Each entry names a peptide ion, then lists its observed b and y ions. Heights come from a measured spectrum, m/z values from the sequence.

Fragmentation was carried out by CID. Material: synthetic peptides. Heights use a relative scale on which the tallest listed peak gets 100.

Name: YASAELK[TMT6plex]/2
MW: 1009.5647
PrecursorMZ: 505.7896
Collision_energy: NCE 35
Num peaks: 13
235.108 16 b2
322.140 11 b3
345.223 2 y4(2+)
376.276 100 y1
388.739 31 y5(2+)
393.177 11 b4
424.258 4 y6(2+)
489.360 84 y2
522.219 26 b5
618.402 45 y3
635.304 36 b6
689.440 15 y4
776.472 34 y5

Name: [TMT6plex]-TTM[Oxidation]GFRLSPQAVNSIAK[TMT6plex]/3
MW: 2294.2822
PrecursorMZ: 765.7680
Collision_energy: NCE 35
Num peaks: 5
376.276 50 y1
447.313 100 y2
647.429 50 y4
824.938 50 b13(2+)
868.454 50 b14(2+)

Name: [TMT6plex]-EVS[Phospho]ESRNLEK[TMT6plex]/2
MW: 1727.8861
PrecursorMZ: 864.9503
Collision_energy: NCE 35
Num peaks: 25
359.213 49 b1
376.276 100 y1
458.281 40 b2
488.293 24 y6(2+)
499.231 2 b6(2+)
505.318 16 y2
552.814 4 y7(2+)
556.253 1 b7(2+)
612.795 5 b8(2+)
618.402 29 y3
625.280 3 b3
677.316 48 b9(2+)
685.848 5 y9(2+)
732.445 62 y4
754.322 23 b4
841.354 16 b5
888.546 20 y5
975.578 56 y6
997.455 17 b6
1104.621 48 y7
1111.498 14 b7
1224.582 15 b8
1271.619 5 y8
1353.625 49 b9
1370.688 10 y9

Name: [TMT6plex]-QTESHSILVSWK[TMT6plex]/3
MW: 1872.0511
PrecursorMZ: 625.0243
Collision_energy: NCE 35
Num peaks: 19
376.276 23 y1
406.709 4 b5(2+)
450.225 19 b6(2+)
506.767 33 b7(2+)
562.355 29 y2
563.309 100 b8(2+)
588.319 5 b3
599.861 3 y8(2+)
612.843 51 b9(2+)
643.377 4 y9(2+)
649.387 47 y3
656.359 28 b10(2+)
675.351 2 b4
748.456 28 y4
749.399 12 b11(2+)
812.410 2 b5
861.540 16 y5
974.624 2 y6
1061.656 1 y7

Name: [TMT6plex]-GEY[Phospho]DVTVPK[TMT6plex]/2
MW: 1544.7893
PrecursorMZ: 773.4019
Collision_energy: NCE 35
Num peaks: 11
287.192 1 b1
376.276 8 y1
416.234 4 b2
473.328 100 y2
572.397 8 y3
659.264 4 b3
673.445 7 y4
873.359 12 b5
974.407 5 b6
1073.475 26 b7
1130.570 2 y7

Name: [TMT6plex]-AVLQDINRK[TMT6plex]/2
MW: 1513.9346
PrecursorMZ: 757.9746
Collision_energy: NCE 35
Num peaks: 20
301.207 72 b1
376.276 98 y1
380.256 20 y4(2+)
400.276 100 b2
437.769 7 y5(2+)
501.798 6 y6(2+)
513.360 80 b3
532.377 19 y2
558.340 9 y7(2+)
570.340 19 b8(2+)
607.875 26 y8(2+)
641.418 67 b4
646.420 28 y3
869.529 13 b6
874.531 37 y5
983.572 11 b7
1002.589 41 y6
1115.673 65 y7
1139.673 46 b8
1214.742 43 y8

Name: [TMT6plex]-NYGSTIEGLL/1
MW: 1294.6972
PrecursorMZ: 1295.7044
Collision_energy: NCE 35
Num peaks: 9
507.276 7 b2
564.298 6 b3
651.330 10 b4
752.378 24 b5
865.462 33 b6
952.499 2 y9
994.504 74 b7
1051.526 45 b8
1164.610 100 b9

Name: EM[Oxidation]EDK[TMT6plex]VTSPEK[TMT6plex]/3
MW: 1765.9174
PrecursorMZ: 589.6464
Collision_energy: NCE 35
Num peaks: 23
277.085 2 b2
301.689 37 y3(2+)
345.205 17 y4(2+)
376.276 14 y1
395.729 2 y5(2+)
406.128 1 b3
439.710 4 b5(2+)
445.263 1 y6(2+)
489.244 28 b6(2+)
505.318 12 y2
521.155 2 b4
539.768 16 b7(2+)
602.371 100 y3
623.892 5 y7(2+)
681.406 4 y8(2+)
689.403 57 y4
696.332 2 b10(2+)
745.927 13 y9(2+)
790.451 44 y5
889.519 4 y6
977.481 2 b6
1078.529 1 b7
1165.561 3 b8